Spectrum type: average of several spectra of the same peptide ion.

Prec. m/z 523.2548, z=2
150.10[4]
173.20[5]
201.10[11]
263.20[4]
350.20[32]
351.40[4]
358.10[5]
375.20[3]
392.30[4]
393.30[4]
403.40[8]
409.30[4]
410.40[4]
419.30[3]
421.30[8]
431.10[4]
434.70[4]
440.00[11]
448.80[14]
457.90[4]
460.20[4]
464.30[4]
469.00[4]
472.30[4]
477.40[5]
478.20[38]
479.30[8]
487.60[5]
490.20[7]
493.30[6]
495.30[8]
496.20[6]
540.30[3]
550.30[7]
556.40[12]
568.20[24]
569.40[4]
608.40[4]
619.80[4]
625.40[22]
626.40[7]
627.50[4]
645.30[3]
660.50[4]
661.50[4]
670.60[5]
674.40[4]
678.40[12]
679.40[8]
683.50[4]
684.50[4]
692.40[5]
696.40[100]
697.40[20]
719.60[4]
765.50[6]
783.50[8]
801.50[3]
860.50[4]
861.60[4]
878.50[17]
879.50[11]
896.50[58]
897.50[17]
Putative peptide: VSSFFQSLM
Chance of being right: 0.99
Mods: none
Intensity explained: 65%
Bond coverage: 5 of 8
Protein match: Uncharacterized AIM2 family protein C30D10.14 (SPBC30D10.14, O14359)
Protein's organism: Schizosaccharomyces pombe
Annotation:
150.10,y1
263.20,y2
350.20,y3
478.20,y4
625.40,y5
421.30,b4
568.20,b5
696.40,b6
783.50,b7
896.50,b8
460.20,y4-H2O
608.40,y5-NH3
550.30,b5-H2O
678.40,b6-H2O
765.50,b7-H2O
878.50,b8-H2O
393.30,a4
540.30,a5
351.40,y3 13C
479.30,y4 13C
626.40,y5 13C
697.40,b6 13C
897.50,b8 13C

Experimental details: Taxon: Schizosaccharomyces pombe. How were the ions fragmented? By CID. Low-resolution MS/MS; allow 0.5 m/z on fragment masses.